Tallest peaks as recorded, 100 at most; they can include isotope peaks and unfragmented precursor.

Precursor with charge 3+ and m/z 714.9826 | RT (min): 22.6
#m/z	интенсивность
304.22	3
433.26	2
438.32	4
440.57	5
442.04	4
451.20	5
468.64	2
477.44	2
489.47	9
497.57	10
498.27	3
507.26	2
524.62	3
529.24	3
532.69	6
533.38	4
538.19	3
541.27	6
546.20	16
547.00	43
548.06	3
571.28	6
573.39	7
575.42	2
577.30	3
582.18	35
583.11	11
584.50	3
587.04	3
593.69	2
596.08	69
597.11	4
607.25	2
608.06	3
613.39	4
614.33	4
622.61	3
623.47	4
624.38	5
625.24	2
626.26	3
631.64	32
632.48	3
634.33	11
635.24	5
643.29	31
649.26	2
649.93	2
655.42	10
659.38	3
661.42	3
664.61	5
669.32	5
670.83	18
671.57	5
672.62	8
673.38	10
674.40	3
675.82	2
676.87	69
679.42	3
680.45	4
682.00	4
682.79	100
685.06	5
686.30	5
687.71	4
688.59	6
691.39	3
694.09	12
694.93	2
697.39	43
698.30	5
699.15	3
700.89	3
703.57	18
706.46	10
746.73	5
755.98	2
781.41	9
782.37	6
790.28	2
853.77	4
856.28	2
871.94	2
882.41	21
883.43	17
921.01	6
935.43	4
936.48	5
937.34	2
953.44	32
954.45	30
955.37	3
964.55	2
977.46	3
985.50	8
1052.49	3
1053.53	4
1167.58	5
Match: [TMT6plex]-AHLGSS[Phospho]DNVATM[Oxidation]SNEER [65%]; [TMT6plex]-AHLGS[Phospho]SDNVATM[Oxidation]SNEER [30%]
The site of the modification is ambiguous.
Species: Homo sapiens
Peaks accounted for, assuming the first: 304.22 y2; 433.26 y3; 438.32 b2; 489.47 b7++; 497.57 b8-H3PO4++; 529.24 y4-H2O; 533.38 b3-H2O; 546.20 b8++; 547.00 b9-H3PO4++; 596.08 b9++; 631.64 b10++; 634.33 y5; 635.24 y5 isotope; 682.79 parent-H3PO4+++; 706.46 b12-H3PO4++; 781.41 y6; 782.37 y6 isotope; 882.41 y7; 953.44 y8; 977.46 b7; 1052.49 y9

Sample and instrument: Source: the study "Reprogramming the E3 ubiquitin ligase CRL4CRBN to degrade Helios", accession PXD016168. Sampled organism(s): Homo sapiens. Recorded for this sample: run type: fraction series; strain: Jurkat; material: cells; health: T-cell acute lymphoblastic leukemia cell line; time: 4 hours; tmt channels: vehicle (DMSO) x3, ALV1 1 µM, ALV2 1 µM; fraction: 23. The digesting enzyme was trypsin. Measured on Orbitrap Fusion Lumos (CID). Low-resolution MS/MS; allow 0.5 m/z on fragment masses.